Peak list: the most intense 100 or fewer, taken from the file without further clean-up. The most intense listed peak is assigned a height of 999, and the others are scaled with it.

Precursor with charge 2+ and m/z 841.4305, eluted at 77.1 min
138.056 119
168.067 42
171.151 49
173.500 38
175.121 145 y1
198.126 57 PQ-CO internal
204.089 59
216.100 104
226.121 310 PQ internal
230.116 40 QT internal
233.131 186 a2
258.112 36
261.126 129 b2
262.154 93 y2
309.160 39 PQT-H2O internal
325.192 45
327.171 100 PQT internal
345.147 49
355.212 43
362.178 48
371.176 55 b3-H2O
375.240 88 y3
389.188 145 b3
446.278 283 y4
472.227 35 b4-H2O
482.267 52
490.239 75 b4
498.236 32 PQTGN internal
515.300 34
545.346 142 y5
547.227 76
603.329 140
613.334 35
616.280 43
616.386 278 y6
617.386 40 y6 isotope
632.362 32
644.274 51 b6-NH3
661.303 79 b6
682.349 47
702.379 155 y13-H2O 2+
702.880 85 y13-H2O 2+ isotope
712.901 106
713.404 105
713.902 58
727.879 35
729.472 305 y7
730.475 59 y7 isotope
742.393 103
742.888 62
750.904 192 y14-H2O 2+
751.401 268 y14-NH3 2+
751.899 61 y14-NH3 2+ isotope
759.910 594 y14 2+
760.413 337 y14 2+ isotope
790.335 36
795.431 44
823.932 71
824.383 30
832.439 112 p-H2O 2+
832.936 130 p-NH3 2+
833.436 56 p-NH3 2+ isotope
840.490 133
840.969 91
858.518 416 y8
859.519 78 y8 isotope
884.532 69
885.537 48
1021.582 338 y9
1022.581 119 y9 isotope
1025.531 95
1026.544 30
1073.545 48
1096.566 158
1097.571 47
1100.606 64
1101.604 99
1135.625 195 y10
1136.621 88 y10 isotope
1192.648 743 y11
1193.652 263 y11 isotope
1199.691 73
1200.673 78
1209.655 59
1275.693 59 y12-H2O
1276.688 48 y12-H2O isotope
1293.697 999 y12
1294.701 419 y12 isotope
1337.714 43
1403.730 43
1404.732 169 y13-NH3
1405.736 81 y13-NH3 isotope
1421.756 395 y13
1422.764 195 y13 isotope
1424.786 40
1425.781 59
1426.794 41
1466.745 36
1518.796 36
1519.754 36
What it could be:
1) YPQTGNYELAVALSR (near certain)
Mods: none
Elemental formula: C75H116N20O24
Monoisotopic mass: 1680.8471 Da
Precursor error: -0.4 ppm
Bond coverage: 14 of 14
Order not shown by the fragments: none

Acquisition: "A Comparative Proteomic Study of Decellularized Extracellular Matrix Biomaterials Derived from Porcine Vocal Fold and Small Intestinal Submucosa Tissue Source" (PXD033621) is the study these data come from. This one is from Sus scrofa. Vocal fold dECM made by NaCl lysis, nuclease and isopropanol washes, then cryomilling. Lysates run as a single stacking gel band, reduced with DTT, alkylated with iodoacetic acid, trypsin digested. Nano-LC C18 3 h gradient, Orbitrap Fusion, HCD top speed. The proteins underwent trypsin digestion. Analysis was carried out on Orbitrap Fusion.